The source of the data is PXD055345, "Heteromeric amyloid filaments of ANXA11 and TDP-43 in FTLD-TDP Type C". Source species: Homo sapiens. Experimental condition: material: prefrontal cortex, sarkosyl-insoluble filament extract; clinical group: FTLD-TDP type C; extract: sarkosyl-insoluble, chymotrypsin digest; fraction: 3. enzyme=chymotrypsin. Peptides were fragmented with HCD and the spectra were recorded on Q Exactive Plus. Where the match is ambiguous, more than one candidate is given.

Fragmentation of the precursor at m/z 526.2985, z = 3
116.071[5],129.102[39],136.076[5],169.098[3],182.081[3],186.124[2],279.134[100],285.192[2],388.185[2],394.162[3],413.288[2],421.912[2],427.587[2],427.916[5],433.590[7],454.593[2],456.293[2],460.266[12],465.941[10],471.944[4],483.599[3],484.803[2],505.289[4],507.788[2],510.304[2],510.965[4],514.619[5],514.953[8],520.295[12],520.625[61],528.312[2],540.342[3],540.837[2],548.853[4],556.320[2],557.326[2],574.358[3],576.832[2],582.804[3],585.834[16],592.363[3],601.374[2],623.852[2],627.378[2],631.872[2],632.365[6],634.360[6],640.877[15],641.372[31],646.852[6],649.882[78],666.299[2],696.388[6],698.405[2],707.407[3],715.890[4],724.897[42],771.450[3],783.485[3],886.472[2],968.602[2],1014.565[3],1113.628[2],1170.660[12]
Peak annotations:
y2 279.134
b12++ 649.882
parent-NH3+++ 520.625
y13++ 724.897
b12-NH3++ 641.372
b12-H2O++ 640.877
parent-H2O+++ 520.295
y12++ 696.388
y11++ 646.852
Y immonium 136.076
y13-H2O++ 715.890
b10++ 548.853
y13+++ 483.599
b7 783.485
y10++ 582.804
b2-NH3 169.098
b11++ 592.363
y3 394.162
y1 182.081
b10-NH3++ 540.342
b8++ 456.293
b9 968.602
b2 186.124
b9++ 484.803
b5 528.312
internal-GKSD 388.185
b13++ 698.405
b3 285.192
b5-H2O 510.304
b4 413.288
ID: KGVKDRVKGKSDPY, very strong, 99%
Elemental formula: C69H117N21O21; Monoisotopic mass: 1575.8733 Da; Bond coverage: 12 of 13; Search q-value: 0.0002; Source protein: Gap junction alpha-1 protein (GJA1, P17302); Species: Homo sapiens; Measured neutral mass: 1575.874 Da; Order not fixed by the main ion series: R6-V7